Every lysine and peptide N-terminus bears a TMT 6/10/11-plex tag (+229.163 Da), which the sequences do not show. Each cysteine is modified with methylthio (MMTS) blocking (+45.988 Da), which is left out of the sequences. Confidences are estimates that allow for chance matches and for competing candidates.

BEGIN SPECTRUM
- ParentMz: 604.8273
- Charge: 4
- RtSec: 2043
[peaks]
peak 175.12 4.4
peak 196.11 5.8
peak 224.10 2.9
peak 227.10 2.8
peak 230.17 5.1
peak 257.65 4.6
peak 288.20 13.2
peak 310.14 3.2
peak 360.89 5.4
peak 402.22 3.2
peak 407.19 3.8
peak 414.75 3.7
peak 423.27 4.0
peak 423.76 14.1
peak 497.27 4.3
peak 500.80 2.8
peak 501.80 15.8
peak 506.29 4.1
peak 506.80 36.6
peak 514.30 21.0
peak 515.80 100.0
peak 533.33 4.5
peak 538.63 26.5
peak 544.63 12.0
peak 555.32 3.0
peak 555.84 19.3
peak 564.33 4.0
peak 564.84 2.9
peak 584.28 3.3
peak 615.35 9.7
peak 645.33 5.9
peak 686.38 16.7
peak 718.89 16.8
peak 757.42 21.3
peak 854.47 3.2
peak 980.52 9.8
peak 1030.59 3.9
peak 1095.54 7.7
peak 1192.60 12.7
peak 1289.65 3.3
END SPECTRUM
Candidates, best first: {"GN[Ammonia-loss]KSPSPPPDGSPAATPEIR": 0.70}
Peak labels: 175.12 [y1], 227.10 [PE internal], 230.17 [whole tag], 257.65 [y4++], 288.20 [y2], 310.14 [PPD internal], 407.19 [PPPD internal], 414.75 [b4++], 497.27 [y4-NH3], 506.80 [b6++], 514.30 [y4], 555.32 [b7++], 615.35 [y5], 645.33 [y13-H2O++], 686.38 [y6], 757.42 [y7], 854.47 [y8], 980.52 [y10-H2O], 1095.54 [y11-H2O], 1192.60 [y12-H2O], 1289.65 [y13-H2O]

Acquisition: organism=Mus musculus. Tissue proteins extracted, trypsin digested, TMT 10-plex labeled and pooled; acetyl-lysine immunoaffinity enrichment, then TiO2 phosphopeptide enrichment of flow-through; 2D nanoLC-MS/MS on Dionex UltiMate 3000 with Orbitrap Fusion Lumos, MS2 quantification. Sample details: strain: C57BL/6J; material: quadriceps muscle; extract: TiO2 phosphopeptide enrichment (acetyl-lysine flow-through); sex: male; mixed groups: young, aged, aged + Corylin, pooled reference. The sample was digested using trypsin. The data come from Orbitrap Fusion Lumos.